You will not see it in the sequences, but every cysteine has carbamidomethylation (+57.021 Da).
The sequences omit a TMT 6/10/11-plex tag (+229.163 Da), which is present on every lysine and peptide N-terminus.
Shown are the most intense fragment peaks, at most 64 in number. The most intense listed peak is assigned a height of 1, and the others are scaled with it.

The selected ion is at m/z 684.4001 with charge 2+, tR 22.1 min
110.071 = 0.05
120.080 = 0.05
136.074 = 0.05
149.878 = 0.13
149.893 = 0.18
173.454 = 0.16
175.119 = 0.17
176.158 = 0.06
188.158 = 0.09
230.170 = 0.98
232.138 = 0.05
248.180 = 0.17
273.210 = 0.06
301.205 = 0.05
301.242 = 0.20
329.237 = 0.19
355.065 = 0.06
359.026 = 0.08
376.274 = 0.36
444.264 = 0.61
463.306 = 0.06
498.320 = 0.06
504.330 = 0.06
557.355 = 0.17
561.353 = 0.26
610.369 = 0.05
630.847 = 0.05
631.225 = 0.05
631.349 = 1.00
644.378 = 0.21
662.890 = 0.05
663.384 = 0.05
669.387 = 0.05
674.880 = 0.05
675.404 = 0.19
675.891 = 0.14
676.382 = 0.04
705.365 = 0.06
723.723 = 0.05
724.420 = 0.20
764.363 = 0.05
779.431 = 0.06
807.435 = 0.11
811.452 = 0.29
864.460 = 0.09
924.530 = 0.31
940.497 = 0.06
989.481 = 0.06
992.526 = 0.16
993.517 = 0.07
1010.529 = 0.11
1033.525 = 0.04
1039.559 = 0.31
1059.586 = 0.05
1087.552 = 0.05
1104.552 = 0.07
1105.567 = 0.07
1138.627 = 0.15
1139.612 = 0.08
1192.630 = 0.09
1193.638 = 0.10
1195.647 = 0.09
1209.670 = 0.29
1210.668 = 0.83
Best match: VDLSYGQK
How sure: 99%
Mods: only the fixed ones
Formula: C56[13C]8H104N12[15N]2O18
Intensity explained: 48%
Bonds covered: 7 of 7
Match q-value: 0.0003
Neutral mass: 1366.786 Da
Peak annotations: tag ion (230.170) | b2 (444.264) | y1 (376.274) | y6 (924.530) | y7 (1039.559) | y5 (811.452) | y3 (561.353) | b4 (644.378) | y4 (724.420) | a1 (301.242) | parent-H2O^2+ (675.404) | b1 (329.237) | b3 (557.355) | b7 (992.526) | parent-NH3^2+ (675.891) | b5 (807.435) | b6 (864.460) | y2 (504.330) | Y immonium (136.074)

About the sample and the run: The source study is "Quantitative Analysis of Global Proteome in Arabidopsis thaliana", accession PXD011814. The sample under study is from Arabidopsis thaliana. Conditions of this sample: material: seedling. Digestion was done with trypsin. Instrument: Q Exactive, HCD.